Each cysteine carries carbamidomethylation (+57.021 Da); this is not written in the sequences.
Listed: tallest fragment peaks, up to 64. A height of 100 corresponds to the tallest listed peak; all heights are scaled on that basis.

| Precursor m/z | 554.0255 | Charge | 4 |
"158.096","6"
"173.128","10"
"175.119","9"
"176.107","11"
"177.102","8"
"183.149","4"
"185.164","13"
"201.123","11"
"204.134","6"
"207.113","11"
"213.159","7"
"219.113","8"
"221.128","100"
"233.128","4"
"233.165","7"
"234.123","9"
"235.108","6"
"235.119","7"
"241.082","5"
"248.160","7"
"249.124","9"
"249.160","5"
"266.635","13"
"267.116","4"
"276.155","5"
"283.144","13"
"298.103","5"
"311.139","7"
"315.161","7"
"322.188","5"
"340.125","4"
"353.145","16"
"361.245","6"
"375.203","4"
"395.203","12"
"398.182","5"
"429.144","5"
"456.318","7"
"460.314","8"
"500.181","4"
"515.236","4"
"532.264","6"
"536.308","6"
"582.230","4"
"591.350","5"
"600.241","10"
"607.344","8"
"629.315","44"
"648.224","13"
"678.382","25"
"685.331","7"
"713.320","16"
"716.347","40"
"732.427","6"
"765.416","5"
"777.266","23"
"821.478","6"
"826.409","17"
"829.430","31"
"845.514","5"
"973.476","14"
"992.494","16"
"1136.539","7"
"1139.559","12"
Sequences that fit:
  TFPYHSDLIFYLSPHGYR - very strong
Modifications: none | Formula: C107H145N25O27 | Monoisotopic mass: 2212.0742 Da | Error: -0.6 ppm | Measured neutral mass: 2212.073 Da
Explained peaks:
"158.096","6" (none)
"173.128","10" (int. LS-CO)
"175.119","9" (y1)
"176.107","11" (none)
"177.102","8" (none)
"183.149","4" (none)
"185.164","13" (none)
"201.123","11" (int. LS)
"204.134","6" (none)
"207.113","11" (none)
"213.159","7" (none)
"219.113","8" (none)
"221.128","100" (a2)
"233.128","4" (none)
"233.165","7" (none)
"234.123","9" (none)
"235.108","6" (none)
"235.119","7" (int. PH)
"241.082","5" (none)
"248.160","7" (none)
"249.124","9" (b2)
"249.160","5" (none)
"266.635","13" (y4²⁺)
"267.116","4" (none)
"276.155","5" (none)
"283.144","13" (int. FY-CO)
"298.103","5" (none)
"311.139","7" (int. FY)
"315.161","7" (y5²⁺)
"322.188","5" (none)
"340.125","4" (int. HSD)
"353.145","16" (none)
"361.245","6" (none)
"375.203","4" (none)
"395.203","12" (y3)
"398.182","5" (int. PYH)
"429.144","5" (none)
"456.318","7" (none)
"460.314","8" (none)
"500.181","4" (none)
"515.236","4" (y4-NH3)
"532.264","6" (y4)
"536.308","6" (none)
"582.230","4" (none)
"591.350","5" (none)
"600.241","10" (int. PYHSD)
"607.344","8" (none)
"629.315","44" (y5)
"648.224","13" (none)
"678.382","25" (none)
"685.331","7" (none)
"713.320","16" (int. PYHSDL)
"716.347","40" (y6)
"732.427","6" (none)
"765.416","5" (none)
"777.266","23" (none)
"821.478","6" (none)
"826.409","17" (none)
"829.430","31" (y7)
"845.514","5" (none)
"973.476","14" (none)
"992.494","16" (y8)
"1136.539","7" (none)
"1139.559","12" (y9)

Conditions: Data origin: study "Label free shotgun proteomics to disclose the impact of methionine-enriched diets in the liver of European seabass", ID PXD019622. The specimen is from Dicentrarchus labrax. Recorded for this sample: material: liver; time: 85 days of feeding. Protein digestion was performed with trypsin. Mass spectrometer used: Q Exactive.